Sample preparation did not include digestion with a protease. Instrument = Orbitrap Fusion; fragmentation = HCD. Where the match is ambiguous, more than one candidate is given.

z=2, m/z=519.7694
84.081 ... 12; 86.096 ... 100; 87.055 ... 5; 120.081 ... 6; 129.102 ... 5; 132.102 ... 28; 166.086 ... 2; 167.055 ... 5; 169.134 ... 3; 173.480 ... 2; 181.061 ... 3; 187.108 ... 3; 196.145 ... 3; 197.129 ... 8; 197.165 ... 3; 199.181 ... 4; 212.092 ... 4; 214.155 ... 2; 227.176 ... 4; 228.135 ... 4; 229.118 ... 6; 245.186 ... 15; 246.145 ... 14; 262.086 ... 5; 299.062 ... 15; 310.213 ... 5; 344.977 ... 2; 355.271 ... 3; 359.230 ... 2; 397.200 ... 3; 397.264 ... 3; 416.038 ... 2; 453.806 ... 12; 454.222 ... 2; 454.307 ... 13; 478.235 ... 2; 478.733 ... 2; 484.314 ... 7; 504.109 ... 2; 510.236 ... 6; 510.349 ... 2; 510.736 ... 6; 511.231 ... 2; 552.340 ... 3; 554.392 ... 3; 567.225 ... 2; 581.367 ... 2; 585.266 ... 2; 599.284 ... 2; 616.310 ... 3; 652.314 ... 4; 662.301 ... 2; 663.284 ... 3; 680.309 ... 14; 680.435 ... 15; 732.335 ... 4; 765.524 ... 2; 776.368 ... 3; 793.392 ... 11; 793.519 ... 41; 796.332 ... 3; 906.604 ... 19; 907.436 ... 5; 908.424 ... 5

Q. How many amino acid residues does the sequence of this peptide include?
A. Number of residues: 9.

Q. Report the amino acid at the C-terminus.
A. Leucine or isoleucine, L/I.

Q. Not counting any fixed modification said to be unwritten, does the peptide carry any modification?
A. Yes, namely oxidation on M2.

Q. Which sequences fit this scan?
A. NM(+15.99)FTGLINL
Estimated confidence: very high

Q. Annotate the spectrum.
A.
- L/I immonium, 86.096
- y1, 132.102
- y2, 246.145
- b6, 680.309
- b7, 793.392
- F immonium, 120.081
- y2-17, 229.118
- b2, 262.086
- a1, 87.055
- b8, 907.436
- y2-18, 228.135
- internal-LI, 227.176
- a6, 652.314
- internal-LI-28, 199.181
- b6-17, 663.284
- b7-17, 776.368
- b6-64, 616.310
- y3, 359.230
- b5, 567.225
- b6-18, 662.301
Probably mixed in: KLLEPVLLL [z=2] - y2 245.186, b3 355.271, b4 484.314, y5 554.392, b5 581.367, b6 680.435, b7 793.519, b8 906.604